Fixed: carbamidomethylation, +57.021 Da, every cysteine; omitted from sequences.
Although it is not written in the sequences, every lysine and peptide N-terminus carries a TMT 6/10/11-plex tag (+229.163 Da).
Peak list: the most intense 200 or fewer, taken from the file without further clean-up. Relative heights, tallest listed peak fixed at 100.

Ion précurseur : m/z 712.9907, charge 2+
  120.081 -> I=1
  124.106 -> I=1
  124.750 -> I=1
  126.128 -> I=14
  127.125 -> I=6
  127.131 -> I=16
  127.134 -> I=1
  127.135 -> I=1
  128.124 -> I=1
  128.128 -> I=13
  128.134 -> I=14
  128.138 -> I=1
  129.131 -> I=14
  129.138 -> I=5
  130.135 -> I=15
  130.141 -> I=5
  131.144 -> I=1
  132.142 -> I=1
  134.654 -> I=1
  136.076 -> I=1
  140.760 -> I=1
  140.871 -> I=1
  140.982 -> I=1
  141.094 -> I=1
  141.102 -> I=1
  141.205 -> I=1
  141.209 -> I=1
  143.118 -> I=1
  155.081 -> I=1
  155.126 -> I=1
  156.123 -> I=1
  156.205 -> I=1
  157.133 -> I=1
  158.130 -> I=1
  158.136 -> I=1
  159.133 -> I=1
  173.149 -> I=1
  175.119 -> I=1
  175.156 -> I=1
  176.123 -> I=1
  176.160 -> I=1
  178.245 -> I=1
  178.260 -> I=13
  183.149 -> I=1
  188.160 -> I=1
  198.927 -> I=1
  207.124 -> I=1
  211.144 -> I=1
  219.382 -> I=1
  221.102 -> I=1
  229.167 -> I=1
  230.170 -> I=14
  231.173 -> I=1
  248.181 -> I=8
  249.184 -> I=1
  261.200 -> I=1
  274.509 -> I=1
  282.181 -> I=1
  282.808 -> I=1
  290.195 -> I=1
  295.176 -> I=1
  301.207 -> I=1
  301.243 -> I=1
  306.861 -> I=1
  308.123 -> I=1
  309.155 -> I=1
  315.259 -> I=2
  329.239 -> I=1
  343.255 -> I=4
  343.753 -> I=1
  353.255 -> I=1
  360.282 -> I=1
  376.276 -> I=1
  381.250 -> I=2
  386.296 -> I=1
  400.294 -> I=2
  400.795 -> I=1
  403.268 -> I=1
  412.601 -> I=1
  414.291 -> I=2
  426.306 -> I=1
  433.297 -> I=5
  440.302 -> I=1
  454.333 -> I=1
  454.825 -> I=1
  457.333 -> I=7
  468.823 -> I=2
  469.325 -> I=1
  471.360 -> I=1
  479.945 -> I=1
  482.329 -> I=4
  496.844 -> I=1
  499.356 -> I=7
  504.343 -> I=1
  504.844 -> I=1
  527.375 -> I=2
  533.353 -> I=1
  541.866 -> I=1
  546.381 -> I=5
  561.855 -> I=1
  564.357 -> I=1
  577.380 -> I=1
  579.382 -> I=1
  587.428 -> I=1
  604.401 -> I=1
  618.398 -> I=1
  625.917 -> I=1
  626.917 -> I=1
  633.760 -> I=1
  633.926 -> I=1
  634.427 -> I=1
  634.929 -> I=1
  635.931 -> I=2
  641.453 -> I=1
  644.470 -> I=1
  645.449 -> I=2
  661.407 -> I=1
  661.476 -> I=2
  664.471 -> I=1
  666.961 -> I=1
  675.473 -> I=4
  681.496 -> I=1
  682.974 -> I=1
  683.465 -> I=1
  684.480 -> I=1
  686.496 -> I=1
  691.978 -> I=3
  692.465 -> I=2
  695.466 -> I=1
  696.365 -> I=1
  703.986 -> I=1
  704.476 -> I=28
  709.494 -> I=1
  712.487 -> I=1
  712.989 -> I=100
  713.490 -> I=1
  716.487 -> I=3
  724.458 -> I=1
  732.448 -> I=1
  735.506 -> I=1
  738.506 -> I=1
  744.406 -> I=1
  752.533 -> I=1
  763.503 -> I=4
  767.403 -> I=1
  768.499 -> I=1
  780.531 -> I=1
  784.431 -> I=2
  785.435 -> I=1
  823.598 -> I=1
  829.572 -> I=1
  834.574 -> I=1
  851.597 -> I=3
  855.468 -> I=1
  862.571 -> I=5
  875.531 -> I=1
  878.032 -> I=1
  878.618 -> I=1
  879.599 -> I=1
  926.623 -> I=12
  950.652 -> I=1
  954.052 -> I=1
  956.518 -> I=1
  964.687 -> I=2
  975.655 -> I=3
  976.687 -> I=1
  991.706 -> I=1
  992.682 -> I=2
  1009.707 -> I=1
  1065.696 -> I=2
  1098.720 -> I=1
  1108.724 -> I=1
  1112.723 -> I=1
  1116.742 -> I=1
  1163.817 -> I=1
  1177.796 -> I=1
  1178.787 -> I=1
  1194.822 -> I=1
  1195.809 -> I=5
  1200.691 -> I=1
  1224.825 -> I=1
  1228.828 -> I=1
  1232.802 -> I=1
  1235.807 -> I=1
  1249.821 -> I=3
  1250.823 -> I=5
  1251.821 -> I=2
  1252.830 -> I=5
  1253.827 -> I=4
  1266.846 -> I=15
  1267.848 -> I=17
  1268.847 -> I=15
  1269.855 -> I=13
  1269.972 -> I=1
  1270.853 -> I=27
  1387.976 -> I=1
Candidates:
1. LRPIAVIKG | 0.99
Explained intensity: 60%
Cleavages seen: 8 of 8
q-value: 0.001
Organism: Cricetulus griseus
Residues the ladder does not order: none
Labelled peaks: 433.297 y2; 546.381 y3; 645.449 y4; 716.487 y5; 829.572 y6; 926.623 y7; 541.866 y8^2+; 343.255 b1; 499.356 b2; 709.494 b4; 780.531 b5; 879.599 b6; 440.302 b6^2+; 992.682 b7; 496.844 b7^2+; 675.473 b8^2+; 1065.696 y8-17; 533.353 y8-17^2+; 482.329 b2-17; 579.382 b3-17; 692.465 b4-17; 763.503 b5-17; 862.571 b6-17; 975.655 b7-17; 666.961 b8-17^2+; 315.259 a1; 471.360 a2; 681.496 a4; 752.533 a5; 851.597 a6; 964.687 a7; 703.986 precursor-18^2+; 704.476 precursor-17^2+; 712.989 precursor^2+; 282.181 int PIA; 381.250 int PIAV; 641.453 int AVIK; 230.170 cleaved tag; 126.128 tag reporter; 127.125 tag reporter; 127.131 tag reporter; 127.134 tag reporter; 127.135 tag reporter; 128.124 tag reporter; 128.128 tag reporter; 128.134 tag reporter; 128.138 tag reporter; 129.131 tag reporter; 129.138 tag reporter; 130.135 tag reporter; 130.141 tag reporter; 131.144 tag reporter; 231.173 cleaved tag isotope; 713.490 precursor^2+ isotope

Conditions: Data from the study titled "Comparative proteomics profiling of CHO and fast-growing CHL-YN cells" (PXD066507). Species: Cricetulus griseus. Recorded for this sample: tmt channels: CHO-K1-IgG cells, CHL-YN-IgG cells, lung tissue (triplicates); fraction: 23. Protease for the digest: trypsin. Instrument: Orbitrap Fusion Lumos, HCD.